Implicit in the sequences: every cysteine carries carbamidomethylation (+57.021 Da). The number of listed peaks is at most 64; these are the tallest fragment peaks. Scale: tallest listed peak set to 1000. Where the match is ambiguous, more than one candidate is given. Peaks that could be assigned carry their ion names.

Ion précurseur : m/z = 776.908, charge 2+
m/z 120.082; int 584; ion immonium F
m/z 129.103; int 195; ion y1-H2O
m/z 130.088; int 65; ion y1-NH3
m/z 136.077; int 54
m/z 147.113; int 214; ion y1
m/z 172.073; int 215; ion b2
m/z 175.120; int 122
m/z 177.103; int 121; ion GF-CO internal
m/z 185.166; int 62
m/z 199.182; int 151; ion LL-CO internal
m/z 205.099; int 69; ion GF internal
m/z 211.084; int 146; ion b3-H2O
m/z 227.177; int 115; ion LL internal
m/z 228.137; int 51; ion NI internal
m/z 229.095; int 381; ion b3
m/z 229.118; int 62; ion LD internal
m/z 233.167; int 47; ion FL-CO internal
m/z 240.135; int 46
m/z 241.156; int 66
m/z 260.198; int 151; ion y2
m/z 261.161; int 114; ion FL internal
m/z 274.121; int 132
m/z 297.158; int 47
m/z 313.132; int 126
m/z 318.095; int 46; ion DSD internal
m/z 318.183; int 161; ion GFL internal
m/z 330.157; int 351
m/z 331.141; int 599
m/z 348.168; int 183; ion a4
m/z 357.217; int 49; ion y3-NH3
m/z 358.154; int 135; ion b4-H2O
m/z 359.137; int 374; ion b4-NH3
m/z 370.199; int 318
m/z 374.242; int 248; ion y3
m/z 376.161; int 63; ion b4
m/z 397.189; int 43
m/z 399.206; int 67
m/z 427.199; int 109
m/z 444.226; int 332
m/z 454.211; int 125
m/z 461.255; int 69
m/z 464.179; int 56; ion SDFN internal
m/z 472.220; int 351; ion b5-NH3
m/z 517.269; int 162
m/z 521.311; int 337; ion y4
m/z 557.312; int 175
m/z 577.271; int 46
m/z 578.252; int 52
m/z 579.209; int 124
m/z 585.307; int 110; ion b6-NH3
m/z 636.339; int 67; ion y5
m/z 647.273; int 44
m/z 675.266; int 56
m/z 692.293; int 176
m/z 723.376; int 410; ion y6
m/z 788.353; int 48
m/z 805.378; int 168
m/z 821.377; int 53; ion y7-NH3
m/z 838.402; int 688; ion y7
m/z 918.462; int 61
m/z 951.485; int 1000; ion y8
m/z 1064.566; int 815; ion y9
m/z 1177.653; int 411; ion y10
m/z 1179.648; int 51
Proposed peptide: GNGFLLLDSDFNIK
Match probability: 98%
Molecular formula: C71H109N17O22
Intensity explained: 68%
Cleavages seen: 12 of 13
Precursor neutral mass: 1551.801 Da
Order not shown by the fragments: G1-N2

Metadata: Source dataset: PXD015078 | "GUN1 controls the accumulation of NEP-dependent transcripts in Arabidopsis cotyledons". The sample is from Arabidopsis thaliana. Recorded for this sample: strain: Col-0; genotype: wild type; material: seedlings (cotyledons); treatment: lincomycin; time: 6 days after sowing; extract: soluble protein fraction. Protease used: trypsin. MS instrument: Q Exactive.